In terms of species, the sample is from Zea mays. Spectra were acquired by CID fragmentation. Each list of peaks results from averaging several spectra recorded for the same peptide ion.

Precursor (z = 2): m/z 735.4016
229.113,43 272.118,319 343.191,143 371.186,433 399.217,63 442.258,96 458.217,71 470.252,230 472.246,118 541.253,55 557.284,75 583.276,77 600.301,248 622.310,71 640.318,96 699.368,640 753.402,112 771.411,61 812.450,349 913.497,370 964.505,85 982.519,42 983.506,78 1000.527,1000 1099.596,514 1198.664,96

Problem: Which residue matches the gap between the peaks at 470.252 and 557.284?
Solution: The gap equals 87.032 and corresponds to serine (S), which has a residue mass of 87.032.

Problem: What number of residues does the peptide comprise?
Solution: A total of 14 residues.

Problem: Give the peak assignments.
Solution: 472.246 is y4 | 600.301 is y5 | 699.368 is y6 | 812.450 is y7 | 913.497 is y8 | 1000.527 is y9 | 1099.596 is y10 | 1198.664 is y11 | 272.118 is b3 | 371.186 is b4 | 470.252 is b5 | 557.284 is b6 | 771.411 is b8 | 583.276 is y5-NH3 | 982.519 is y9-H2O | 983.506 is y9-NH3 | 640.318 is b7-H2O | 753.402 is b8-H2O | 343.191 is a4 | 442.258 is a5 | 229.113 is internal-EV | 399.217 is internal-AEVV

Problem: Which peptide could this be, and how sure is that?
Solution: {"AAEVVSTIVQNNPK": 0.99}

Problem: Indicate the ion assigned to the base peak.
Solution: The peak at m/z 1000.527 belongs to y9, i.e. the last 9 residues (STIVQNNPK), charge 1+.

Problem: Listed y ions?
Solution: y4, y5, y6, y7, y8, y9, y10 and y11.

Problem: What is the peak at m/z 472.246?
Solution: Ion: y4. m/z: 472.246. Corresponds to the last 4 residues (NNPK), charge 1+.